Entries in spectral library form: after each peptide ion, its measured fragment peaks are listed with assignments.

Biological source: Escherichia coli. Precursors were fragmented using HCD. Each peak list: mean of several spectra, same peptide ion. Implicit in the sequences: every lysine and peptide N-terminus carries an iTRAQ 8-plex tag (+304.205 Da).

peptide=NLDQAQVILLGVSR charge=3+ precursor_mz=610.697
101.07 (63.96) (Imm-Q)
102.06 (17.46)
104.05 (12.56)
110.07 (100.00)
129.10 (13.37)
136.08 (39.23)
139.09 (20.13)
141.09 (13.50)
141.10 (18.08)
143.10 (23.50)
145.10 (27.71)
145.11 (13.06)
147.11 (21.22)
149.12 (22.01)
153.11 (25.24)
157.10 (19.74)
158.09 (13.09) (y1-17)
159.09 (19.36)
163.11 (15.78)
165.12 (12.54)
166.10 (41.99)
175.12 (45.04) (y1)
183.11 (12.68)
183.15 (13.66)
199.18 (15.87)
200.10 (21.97)
201.19 (68.55)
203.19 (19.54)
205.19 (23.71)
219.20 (58.50)
221.20 (16.58)
223.20 (18.65)
227.18 (12.95)
228.14 (16.11)
229.12 (12.98)
239.10 (20.10)
244.10 (12.55)
245.13 (22.96) (y2-17)
259.10 (27.15)
285.01 (16.93)
299.07 (13.27)
305.21 (33.79) (cleaved tag)
323.22 (31.74)
324.19 (16.98)
355.07 (42.70)
388.22 (13.73)
418.24 (63.96) (y4)
418.30 (14.61)
419.26 (74.80) (b1)
423.74 (23.35)
440.28 (19.95)
451.32 (51.66)
508.34 (16.19)
531.33 (45.63) (y5)
552.37 (15.71)
644.42 (49.90) (y6)
647.37 (56.79) (b3)
757.50 (54.00) (y7)
775.43 (41.46) (b4)
846.47 (26.90) (b5)
856.57 (30.27) (y8)
974.52 (44.19) (b6)
984.64 (12.56) (y9)
1073.59 (16.59) (b7)
Confidence: firm, 99%

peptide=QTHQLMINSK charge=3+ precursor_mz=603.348
101.07 (25.54) (Imm-Q)
104.05 (4.71) (Imm-M)
110.07 (74.66) (Imm-H)
136.06 (4.26)
139.09 (13.02)
141.09 (8.47)
141.10 (9.50)
143.10 (15.72)
143.11 (4.08)
145.10 (16.50)
145.11 (10.30)
147.11 (16.30)
149.12 (11.09)
153.11 (3.59)
157.10 (10.48)
158.08 (9.35)
159.10 (5.87)
160.09 (9.90)
161.11 (8.22)
162.10 (8.61)
163.10 (29.35)
163.11 (14.10)
165.12 (14.84)
166.10 (43.33)
175.12 (10.69)
188.11 (5.19)
201.18 (50.34)
203.18 (15.22)
205.19 (22.51)
214.16 (4.43) (int QL-28)
217.14 (5.98)
219.19 (39.58)
221.20 (10.39)
223.20 (18.09)
242.15 (4.47) (int QL)
305.21 (19.56) (cleaved tag)
322.19 (19.54)
323.22 (16.59)
327.19 (5.17) (b3-18^2)
336.19 (21.30) (b3^2)
344.71 (37.57)
386.23 (14.61)
399.72 (5.60)
400.22 (100.00) (b4^2)
405.27 (3.82) (a1)
433.27 (20.30) (b1)
434.26 (7.60)
442.77 (9.25)
451.32 (22.75) (y1)
456.76 (43.97) (b5^2)
490.29 (3.88)
516.31 (7.55) (b2-18)
522.29 (7.45) (b6^2)
534.32 (16.56) (b2)
538.35 (12.85) (y2)
635.37 (4.12) (y3-17)
643.39 (6.57) (a3)
652.39 (18.43) (y3)
671.38 (19.12) (b3)
765.48 (11.08) (y4)
799.44 (5.88) (b4)
896.52 (7.95) (y5)
900.49 (5.61)
1009.59 (4.45)
Confidence: firm, 99%

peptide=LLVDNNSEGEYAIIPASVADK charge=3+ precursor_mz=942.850
102.06 (13.70) (Imm-E)
136.08 (100.00) (Imm-Y)
139.09 (8.19)
141.10 (17.03) (int PA-28)
143.10 (12.42)
145.10 (13.05)
145.11 (7.26)
147.11 (10.57)
161.11 (6.32)
166.10 (8.34)
169.10 (16.20) (int PA)
187.07 (14.20) (int EG)
201.18 (22.00)
205.19 (6.59)
219.19 (23.84)
221.19 (6.26)
223.20 (7.90)
235.11 (7.04) (int YA)
238.12 (10.04) (int PAS-18)
256.13 (10.57) (int PAS)
259.09 (10.57)
305.21 (17.19) (cleaved tag)
350.14 (7.89) (int GEY)
404.28 (13.49)
418.30 (37.28) (b1)
451.32 (50.98) (y1)
487.29 (6.50) (y7-18^2)
496.29 (11.79) (y7^2)
521.80 (7.31)
530.80 (9.73)
531.38 (26.44) (b2)
533.82 (8.50)
566.34 (18.15) (y2)
586.32 (7.43)
586.82 (7.92)
615.32 (9.81)
623.83 (9.94)
630.45 (33.30) (b3)
637.38 (26.59) (y3)
649.42 (22.38)
654.39 (8.95)
679.85 (6.70)
688.36 (10.84)
718.41 (7.82)
718.91 (29.79)
736.45 (7.54) (y4)
745.48 (12.63) (b4)
775.46 (25.63)
810.97 (32.59)
823.48 (13.53) (y5)
859.52 (8.17) (b5)
860.51 (16.36)
894.51 (6.59) (y6)
973.56 (16.14) (b6)
991.57 (86.62) (y7)
1060.59 (9.43) (b7)
1104.66 (13.22) (y8)
1111.63 (9.50)
1189.63 (17.52) (b8)
1246.67 (8.07) (b9)
1375.70 (40.62) (b10)
1538.75 (8.32) (b11)
1610.79 (10.22)
1722.85 (6.16)
Confidence: firm, 99%